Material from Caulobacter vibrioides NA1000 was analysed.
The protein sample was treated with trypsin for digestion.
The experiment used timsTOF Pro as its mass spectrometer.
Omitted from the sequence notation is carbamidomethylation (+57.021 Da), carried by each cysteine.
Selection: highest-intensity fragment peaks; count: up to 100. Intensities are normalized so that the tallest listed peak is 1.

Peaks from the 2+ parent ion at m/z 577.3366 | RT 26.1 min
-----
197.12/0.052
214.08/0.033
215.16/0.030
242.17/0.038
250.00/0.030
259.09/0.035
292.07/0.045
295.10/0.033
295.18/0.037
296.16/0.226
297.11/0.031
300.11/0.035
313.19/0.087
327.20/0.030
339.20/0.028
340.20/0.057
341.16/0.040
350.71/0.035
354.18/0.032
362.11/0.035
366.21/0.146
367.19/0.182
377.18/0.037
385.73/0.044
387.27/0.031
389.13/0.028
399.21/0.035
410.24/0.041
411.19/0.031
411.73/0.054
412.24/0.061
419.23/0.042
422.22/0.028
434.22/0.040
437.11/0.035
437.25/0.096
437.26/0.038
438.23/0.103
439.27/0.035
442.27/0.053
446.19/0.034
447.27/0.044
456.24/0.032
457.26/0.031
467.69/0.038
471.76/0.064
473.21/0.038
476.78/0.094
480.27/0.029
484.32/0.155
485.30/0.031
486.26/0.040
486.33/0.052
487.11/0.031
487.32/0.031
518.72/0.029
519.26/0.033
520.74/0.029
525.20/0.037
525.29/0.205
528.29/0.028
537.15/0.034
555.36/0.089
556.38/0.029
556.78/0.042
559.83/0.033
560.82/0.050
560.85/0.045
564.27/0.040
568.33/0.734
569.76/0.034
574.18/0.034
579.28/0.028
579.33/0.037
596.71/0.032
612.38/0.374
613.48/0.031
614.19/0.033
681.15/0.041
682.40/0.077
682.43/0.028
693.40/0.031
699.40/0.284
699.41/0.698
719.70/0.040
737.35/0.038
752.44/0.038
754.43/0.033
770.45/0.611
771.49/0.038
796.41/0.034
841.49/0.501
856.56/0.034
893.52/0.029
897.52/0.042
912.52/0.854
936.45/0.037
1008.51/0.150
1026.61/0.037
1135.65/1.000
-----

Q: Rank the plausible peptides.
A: QIAAASGAPLVR, probability 99%

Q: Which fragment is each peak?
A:
912.52 y10
568.33 precursor-H2O 2+
699.41 y7
770.45 y8
841.49 y9
612.38 y6
296.16 b3-NH3
367.19 b4-NH3
484.32 y4
366.21 b4-H2O
438.23 b5-NH3
437.25 b5-H2O
555.36 y5
313.19 b3
412.24 y9-H2O 2+
385.73 y8 2+
752.44 y8-H2O
387.27 y3
327.20 internal-IAAA
339.20 internal-GAPL